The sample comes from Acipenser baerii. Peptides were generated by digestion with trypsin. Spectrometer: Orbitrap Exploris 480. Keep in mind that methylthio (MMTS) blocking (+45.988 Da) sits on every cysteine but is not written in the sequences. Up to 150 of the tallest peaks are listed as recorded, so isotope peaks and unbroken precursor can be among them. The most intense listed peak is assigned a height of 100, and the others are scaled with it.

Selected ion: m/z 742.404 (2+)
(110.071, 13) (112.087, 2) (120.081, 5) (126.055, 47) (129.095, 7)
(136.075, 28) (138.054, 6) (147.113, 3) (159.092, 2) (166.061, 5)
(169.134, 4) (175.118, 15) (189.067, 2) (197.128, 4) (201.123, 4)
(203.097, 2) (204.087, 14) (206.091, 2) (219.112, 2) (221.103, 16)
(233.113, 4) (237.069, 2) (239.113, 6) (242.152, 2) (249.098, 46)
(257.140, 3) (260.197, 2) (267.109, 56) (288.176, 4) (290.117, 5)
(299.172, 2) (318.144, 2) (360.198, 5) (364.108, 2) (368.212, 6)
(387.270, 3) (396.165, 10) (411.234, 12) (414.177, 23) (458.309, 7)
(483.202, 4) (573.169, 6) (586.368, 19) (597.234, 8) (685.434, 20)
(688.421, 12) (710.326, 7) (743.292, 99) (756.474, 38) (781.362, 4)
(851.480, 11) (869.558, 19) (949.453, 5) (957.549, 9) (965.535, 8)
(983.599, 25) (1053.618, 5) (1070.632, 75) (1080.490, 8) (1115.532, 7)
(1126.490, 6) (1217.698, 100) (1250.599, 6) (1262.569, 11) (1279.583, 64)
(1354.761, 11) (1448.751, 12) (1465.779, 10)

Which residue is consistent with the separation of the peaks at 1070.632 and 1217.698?
The gap amounts to 147.066; the matching residue is phenylalanine (F) at residue mass 147.068.

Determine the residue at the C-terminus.
Arginine, R.

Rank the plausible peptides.
EHFSNLAVQAVLR (high)

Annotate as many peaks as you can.
110.071 Imm-H, 112.087 Imm-R-NH3, 120.081 Imm-F, 175.118 y1, 239.113 a2, 249.098 b2-H2O, 267.109 b2, 299.172 NLA internal, 387.270 y3, 396.165 b3-H2O, 414.177 b3, 458.309 y4, 483.202 b4-H2O, 586.368 y5, 597.234 b5-H2O, 685.434 y6, 710.326 b6-H2O, 756.474 y7, 781.362 b7-H2O, 869.558 y8, 983.599 y9, 1070.632 y10, 1217.698 y11, 1354.761 y12

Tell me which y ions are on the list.
y1, y3, y4, y5, y6, y7, y8, y9, y10, y11 and y12.

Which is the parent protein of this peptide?
T-complex protein 1 subunit beta (EOD39_18004, A0A444V1X6, Acipenser ruthenus), residues 196 to 208; it is shared, with other genes numbering 2.

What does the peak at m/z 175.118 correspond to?
The peak at m/z 175.118 is the ion y1, which here means the last residue (R), charge 1+.

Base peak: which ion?
Identity of m/z 1217.698: y11 - the last 11 residues (FSNLAVQAVLR), charge 1+.